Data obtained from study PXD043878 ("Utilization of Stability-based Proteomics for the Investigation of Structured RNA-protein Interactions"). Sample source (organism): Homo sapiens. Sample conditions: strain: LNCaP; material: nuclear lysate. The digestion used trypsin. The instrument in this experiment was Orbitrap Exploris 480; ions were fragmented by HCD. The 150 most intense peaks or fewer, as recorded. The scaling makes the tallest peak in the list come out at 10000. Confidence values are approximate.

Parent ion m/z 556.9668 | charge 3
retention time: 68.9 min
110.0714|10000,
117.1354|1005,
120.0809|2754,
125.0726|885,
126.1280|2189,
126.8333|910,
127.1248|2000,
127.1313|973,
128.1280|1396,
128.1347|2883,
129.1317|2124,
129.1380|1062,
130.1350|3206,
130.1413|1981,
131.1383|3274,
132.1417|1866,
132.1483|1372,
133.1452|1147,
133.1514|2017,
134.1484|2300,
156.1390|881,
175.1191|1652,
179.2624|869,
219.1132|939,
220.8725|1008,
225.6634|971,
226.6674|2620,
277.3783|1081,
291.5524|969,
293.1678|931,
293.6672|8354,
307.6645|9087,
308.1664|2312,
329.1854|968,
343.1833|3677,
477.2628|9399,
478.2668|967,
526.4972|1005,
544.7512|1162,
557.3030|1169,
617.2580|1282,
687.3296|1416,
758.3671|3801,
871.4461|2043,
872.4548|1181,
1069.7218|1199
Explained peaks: 175.1191 y1 +R, 687.3296 y5, 758.3671 y6 +A, 871.4461 y7 +L, 477.2628 b2 +[+304.2071]-N[+0.9840]G, 307.6645 b3++ +H, 343.1833 b4++ +A, 219.1132 internal AF, 110.0714 Imm-H, 120.0809 Imm-F, 126.1280 reporter ion, 127.1248 reporter ion, 127.1313 reporter ion, 128.1280 reporter ion, 128.1347 reporter ion, 129.1317 reporter ion, 129.1380 reporter ion, 130.1350 reporter ion, 130.1413 reporter ion, 131.1383 reporter ion, 132.1417 reporter ion, 132.1483 reporter ion, 133.1452 reporter ion, 133.1514 reporter ion, 134.1484 reporter ion, 308.1664 b3++ isotope, 478.2668 b2 isotope, 872.4548 y7 isotope
Leading candidate: [+304.2071]-N[+0.9840]GHALLAFMFSR - 95%
PTMs: a TMTpro tag on the N-terminus and deamidation on N1 | Molecular formula: C70[13C]7H118N18[15N]2O19S | Precursor error: +0.4 ppm | Share of listed intensity explained: 74% | Bond coverage: 7 of 11 | From protein: Protein TANC1 (TANC1, Q9C0D5) | Residues: 838-849 | Protein's organism: Homo sapiens | Observed mass: 1667.879 Da